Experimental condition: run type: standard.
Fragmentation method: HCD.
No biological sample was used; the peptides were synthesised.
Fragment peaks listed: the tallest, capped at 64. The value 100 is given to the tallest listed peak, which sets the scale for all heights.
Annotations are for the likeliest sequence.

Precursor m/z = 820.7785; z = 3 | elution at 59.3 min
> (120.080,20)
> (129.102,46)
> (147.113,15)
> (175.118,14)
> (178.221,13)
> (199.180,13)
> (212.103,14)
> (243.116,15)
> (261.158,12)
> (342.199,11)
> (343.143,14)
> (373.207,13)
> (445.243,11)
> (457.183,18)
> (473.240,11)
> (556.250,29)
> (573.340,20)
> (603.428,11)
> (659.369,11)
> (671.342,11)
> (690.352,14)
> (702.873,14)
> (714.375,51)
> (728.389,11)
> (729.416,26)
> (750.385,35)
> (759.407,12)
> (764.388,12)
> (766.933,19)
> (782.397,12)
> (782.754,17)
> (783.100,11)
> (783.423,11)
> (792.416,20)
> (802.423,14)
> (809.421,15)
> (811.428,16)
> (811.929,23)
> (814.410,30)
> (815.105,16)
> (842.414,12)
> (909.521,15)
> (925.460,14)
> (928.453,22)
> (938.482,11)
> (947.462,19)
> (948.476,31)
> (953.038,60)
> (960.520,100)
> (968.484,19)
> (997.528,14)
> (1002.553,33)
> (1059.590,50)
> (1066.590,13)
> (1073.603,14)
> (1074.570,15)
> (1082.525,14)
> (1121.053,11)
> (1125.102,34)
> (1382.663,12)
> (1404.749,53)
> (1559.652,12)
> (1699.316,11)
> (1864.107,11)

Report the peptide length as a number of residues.
The peptide has 22 residues.

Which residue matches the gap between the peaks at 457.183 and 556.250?
For a gap of 99.067, the match is valine (V), with residue mass 99.068.

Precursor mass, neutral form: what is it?
M = (m/z − 1.00728) × 3 = 2459.314 Da.

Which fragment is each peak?
120.080 imm. F | 129.102 y1-18 | 147.113 y1 | 212.103 b2 | 261.158 int(FL) | 343.143 b3 | 373.207 int(VSSV) | 445.243 int(PSFL) | 457.183 b4 | 473.240 int(LPFD) | 556.250 b5 | 702.873 y12^2 | 750.385 y6 | 766.933 y13^2 | 782.754 y21^3 | 815.105 p-17^3 | 909.521 y16^2 | 928.453 b9 | 953.038 y17^2 | 960.520 y8 | 1002.553 y18^2 | 1059.590 y19^2 | 1073.603 y9 | 1125.102 y20^2 | 1404.749 y12

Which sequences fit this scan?
NPMNVSSVVKPSFLPLPFDIMK, probability 0.90